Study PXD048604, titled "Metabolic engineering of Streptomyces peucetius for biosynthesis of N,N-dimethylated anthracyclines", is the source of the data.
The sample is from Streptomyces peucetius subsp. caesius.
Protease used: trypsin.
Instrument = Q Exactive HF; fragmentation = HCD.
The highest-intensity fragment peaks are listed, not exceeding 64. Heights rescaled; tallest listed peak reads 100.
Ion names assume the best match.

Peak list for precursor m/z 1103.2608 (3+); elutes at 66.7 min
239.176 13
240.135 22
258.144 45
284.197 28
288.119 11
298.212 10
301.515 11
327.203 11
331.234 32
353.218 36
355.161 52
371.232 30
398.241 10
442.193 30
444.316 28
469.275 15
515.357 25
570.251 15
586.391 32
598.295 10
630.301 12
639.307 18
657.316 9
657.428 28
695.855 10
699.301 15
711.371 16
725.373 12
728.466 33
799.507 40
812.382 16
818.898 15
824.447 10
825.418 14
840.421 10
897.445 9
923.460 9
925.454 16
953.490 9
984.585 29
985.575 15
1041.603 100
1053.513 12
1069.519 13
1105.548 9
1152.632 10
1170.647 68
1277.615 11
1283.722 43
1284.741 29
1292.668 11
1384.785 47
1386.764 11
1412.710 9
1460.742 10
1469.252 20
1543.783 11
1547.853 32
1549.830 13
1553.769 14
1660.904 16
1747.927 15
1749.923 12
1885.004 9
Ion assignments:
331.234	y3+
444.316	y4+
515.357	y5+
586.391	y6+
657.428	y7+
728.466	y8+
799.507	y9+
984.585	y11+
1041.603	y12+
1170.647	y13+
1283.722	y14+
1384.785	y15+
1547.853	y16+
1660.904	y17+
1747.927	y18+
1885.004	y19+
1469.252	y28++
284.197	b3+
371.232	b4+
725.373	b7+
1069.519	b10+
1152.632	y13-H2O+
1460.742	y28-NH3++
353.218	b4-H2O+
923.460	b9-NH3+
1543.783	b14-NH3+
953.490	b17-H2O++
240.135	GLS-H2O internal
258.144	GLS internal
298.212	ALI internal
327.203	AAAL internal
355.161	PQE internal
442.193	SPQE internal
570.251	PQESQ internal
Proposed sequence: LGLSPQESQELIQHSLYTLEGGQAAAAALIAK [99%]
PTMs: none | Share of listed intensity explained: 71% | Bond coverage: 20 of 31 | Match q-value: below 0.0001 | Precursor neutral mass: 3306.761 Da